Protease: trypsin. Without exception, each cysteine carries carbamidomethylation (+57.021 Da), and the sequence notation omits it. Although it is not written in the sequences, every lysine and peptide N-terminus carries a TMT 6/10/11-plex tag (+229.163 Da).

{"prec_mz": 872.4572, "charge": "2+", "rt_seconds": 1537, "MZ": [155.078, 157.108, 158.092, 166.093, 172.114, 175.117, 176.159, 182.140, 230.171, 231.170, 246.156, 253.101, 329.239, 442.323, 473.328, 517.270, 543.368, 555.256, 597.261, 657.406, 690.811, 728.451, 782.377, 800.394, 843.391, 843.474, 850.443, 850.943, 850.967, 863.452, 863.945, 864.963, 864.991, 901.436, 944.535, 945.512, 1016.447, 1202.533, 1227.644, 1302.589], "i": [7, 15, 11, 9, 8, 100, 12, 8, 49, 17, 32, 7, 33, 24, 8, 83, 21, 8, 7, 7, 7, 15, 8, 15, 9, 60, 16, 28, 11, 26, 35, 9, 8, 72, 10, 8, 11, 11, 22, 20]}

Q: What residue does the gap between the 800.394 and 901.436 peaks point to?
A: The residue matching the gap of 101.042 is threonine (T), residue mass 101.048.

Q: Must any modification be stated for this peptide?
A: No modifications to list.

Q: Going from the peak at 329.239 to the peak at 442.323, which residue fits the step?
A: The gap equals 113.084 and corresponds to leucine or isoleucine (L/I), which has a residue mass of 113.084.

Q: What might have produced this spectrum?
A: VLTNADTPADAAEAR
Estimated confidence: almost certain

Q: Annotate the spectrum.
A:
175.117  y(1)
517.270  y(5)
901.436  y(9)
843.474  b(6)
230.171  cleaved tag
863.945  precursor-NH3(2+)
329.239  b(1)
246.156  y(2)
863.452  precursor-H2O(2+)
442.323  b(2)
1227.644  b(10)
543.368  b(3)
1302.589  y(13)
157.108  y(1)-H2O
800.394  y(8)
728.451  b(5)
158.092  y(1)-NH3
1016.447  y(10)
944.535  b(7)
782.377  y(8)-H2O
657.406  b(4)

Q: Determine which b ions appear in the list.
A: b1, b2, b3, b4, b5, b6, b7 and b10.

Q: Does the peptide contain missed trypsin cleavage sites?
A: None were missed.

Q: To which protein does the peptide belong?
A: PEP-utilising enzyme C-terminal domain-containing protein (HaLaN_08095, A0A699YR90, Haematococcus lacustris), residues 33 to 47.

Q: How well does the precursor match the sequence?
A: The theoretical value, m/z 872.4574, yields a relative error of -0.2 ppm.